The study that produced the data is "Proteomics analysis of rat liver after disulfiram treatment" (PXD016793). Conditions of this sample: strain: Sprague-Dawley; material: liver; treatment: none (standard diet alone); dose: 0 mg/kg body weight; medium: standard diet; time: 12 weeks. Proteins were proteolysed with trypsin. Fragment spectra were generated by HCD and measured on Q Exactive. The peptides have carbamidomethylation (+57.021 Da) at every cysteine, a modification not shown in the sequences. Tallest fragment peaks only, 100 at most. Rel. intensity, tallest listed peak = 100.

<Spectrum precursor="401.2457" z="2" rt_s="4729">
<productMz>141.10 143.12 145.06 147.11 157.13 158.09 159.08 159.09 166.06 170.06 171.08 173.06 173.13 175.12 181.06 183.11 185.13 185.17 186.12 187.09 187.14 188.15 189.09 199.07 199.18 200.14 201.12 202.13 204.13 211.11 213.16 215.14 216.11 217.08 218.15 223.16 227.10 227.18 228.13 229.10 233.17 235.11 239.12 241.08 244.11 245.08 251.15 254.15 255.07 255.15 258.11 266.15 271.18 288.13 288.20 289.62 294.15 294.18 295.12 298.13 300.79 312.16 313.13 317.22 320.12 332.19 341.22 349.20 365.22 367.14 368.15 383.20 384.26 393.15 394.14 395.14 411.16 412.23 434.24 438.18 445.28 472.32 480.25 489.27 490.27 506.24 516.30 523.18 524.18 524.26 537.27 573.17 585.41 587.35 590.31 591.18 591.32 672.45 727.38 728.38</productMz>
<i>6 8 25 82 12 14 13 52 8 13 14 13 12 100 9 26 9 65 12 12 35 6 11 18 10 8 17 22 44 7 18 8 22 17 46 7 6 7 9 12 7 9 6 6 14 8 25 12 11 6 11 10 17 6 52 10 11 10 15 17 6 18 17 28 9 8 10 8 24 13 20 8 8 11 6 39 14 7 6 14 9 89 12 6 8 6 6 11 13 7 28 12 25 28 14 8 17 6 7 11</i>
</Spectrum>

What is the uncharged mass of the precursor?
800.477 Da, which is the difference m/z − 1.00728 multiplied by 2.

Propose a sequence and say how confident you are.
1. ESLALLR (probable)

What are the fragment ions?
[(158.09, "y1-NH3"), (175.12, "y1"), (189.09, "a2"), (199.07, "b2-H2O"), (217.08, "b2"), (271.18, "y2-NH3"), (288.20, "y2"), (312.16, "b3-H2O"), (383.20, "b4-H2O"), (384.26, "y3-NH3"), (472.32, "y4"), (585.41, "y5"), (672.45, "y6")]

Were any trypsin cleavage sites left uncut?
No, none.

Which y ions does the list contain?
y1, y2, y4, y5 and y6.

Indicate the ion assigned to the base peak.
mz=175.12; ion=y1; description=the last residue (R), charge 1+